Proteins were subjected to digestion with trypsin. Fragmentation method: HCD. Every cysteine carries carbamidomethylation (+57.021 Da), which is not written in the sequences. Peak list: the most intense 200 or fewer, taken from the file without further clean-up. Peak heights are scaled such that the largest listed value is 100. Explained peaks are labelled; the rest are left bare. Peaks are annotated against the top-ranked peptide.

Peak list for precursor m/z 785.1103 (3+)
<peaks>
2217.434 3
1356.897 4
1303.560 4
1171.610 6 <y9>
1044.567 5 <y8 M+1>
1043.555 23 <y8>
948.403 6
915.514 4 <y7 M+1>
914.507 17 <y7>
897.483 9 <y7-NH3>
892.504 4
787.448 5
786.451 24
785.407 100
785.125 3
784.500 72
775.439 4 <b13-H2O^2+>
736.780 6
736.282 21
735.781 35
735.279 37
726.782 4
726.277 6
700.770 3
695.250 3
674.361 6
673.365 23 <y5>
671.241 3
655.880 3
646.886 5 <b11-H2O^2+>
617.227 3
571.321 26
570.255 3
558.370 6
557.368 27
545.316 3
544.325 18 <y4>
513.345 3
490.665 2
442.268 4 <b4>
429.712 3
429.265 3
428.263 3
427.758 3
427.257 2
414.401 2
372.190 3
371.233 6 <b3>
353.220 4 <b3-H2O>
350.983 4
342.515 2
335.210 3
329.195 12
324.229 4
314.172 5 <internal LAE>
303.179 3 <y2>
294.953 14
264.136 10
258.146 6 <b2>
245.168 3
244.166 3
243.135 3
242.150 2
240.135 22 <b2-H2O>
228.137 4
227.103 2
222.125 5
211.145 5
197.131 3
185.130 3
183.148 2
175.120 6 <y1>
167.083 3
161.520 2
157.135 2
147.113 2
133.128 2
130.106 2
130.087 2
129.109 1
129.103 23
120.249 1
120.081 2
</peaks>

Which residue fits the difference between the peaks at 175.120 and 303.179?
The residue matching the gap of 128.059 is glutamine (Q), residue mass 128.059.

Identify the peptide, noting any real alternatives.
EKLAEKKELLQEQLEQLQR
Estimated confidence: 99%
Competing matches: none found

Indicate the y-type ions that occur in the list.
y1, y2, y4, y5, y7, y8 and y9.